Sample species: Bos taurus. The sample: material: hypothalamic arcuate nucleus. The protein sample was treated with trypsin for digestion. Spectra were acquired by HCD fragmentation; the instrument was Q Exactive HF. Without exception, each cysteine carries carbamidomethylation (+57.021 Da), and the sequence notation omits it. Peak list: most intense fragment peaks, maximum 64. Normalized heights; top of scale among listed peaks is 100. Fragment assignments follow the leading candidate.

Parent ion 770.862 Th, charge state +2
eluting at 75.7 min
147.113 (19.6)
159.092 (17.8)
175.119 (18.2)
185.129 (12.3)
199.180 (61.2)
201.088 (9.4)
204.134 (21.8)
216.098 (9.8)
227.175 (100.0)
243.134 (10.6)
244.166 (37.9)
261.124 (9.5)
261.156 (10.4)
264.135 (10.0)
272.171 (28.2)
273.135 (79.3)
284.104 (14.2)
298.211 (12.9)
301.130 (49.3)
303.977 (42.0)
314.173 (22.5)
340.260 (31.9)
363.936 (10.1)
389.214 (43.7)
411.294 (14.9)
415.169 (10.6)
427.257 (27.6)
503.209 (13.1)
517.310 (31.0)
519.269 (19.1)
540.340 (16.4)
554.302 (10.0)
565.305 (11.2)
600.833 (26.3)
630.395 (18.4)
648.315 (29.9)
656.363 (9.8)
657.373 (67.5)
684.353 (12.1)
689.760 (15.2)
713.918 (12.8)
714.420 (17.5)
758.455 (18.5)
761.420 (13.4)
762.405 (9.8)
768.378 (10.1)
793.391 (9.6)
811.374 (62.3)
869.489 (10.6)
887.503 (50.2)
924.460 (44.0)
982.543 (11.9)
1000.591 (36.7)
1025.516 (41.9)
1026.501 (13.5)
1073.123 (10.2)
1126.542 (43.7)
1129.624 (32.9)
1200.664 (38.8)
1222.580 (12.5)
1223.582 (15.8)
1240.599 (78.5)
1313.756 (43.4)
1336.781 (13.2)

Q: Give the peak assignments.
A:
159.092,immonium W
175.119,y1
273.135,a2
284.104,b2-NH3
301.130,b2
415.169,b3
519.269,y4
648.315,y5
811.374,y6
924.460,y7
1025.516,y8
1126.542,y9
1222.580,y10-H2O
1223.582,y10-NH3
1240.599,y10

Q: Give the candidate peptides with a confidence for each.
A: NWNTTLYEGTWR
Confidence in the match: confident
Likely interfering peptide: ILLAELEQLKGQGK (2+, m/z 770.46): y1 147.113, y2 204.134, b2 227.175, b3 340.260, y4 389.214, b4 411.294, y5 517.310, b5 540.340, y6 630.395, y7 758.455, y8 887.503, y10 1129.624, y11 1200.664, b12 1336.781